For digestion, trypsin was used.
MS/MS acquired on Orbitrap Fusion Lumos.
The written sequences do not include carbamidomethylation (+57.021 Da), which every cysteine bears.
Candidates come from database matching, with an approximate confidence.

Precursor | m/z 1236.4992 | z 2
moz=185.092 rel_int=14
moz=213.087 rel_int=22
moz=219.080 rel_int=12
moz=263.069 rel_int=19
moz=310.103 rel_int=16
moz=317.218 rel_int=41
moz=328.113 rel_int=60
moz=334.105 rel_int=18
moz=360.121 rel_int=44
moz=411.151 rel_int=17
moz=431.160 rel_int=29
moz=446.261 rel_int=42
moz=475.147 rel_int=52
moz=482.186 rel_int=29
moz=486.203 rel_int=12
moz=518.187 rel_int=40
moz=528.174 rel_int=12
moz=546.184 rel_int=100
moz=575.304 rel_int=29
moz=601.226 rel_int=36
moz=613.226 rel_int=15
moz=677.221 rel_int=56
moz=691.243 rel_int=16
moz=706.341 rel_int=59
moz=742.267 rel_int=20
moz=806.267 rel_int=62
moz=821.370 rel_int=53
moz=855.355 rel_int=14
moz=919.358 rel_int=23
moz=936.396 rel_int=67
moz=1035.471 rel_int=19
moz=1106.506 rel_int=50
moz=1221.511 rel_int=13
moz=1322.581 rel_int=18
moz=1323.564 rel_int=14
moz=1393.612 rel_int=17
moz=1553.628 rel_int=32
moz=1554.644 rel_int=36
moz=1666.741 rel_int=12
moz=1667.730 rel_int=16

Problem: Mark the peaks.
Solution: 546.184 = b5; 936.396 = y8; 806.267 = b7; 328.113 = b3; 706.341 = y6; 677.221 = b6; 821.370 = y7; 475.147 = b4; 1106.506 = y10; 360.121 = int PDM[Oxidation]; 446.261 = y4; 317.218 = y3; 518.187 = a5; 1554.644 = y14 isotope; 1553.628 = y14; 575.304 = y5; 431.160 = int PDM[Oxidation]A; 482.186 = b5-CH4SO; 919.358 = b8; 213.087 = b2; 742.267 = b7-CH4SO; 1035.471 = y9; 263.069 = int DM[Oxidation]; 334.105 = int DM[Oxidation]A; 1322.581 = y12; 411.151 = b4-CH4SO; 1393.612 = y13; 1667.730 = y15 isotope; 310.103 = b3-H2O; 691.243 = int PDM[Oxidation]AME; 613.226 = b6-CH4SO; 185.092 = a2; 855.355 = b8-CH4SO; 1221.511 = y11; 528.174 = b5-H2O; 1666.741 = y15; 219.080 = int M[Oxidation]A

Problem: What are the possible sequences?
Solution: DPDM[Oxidation]AMEICATDAVDDMEEGLK, probability 0.99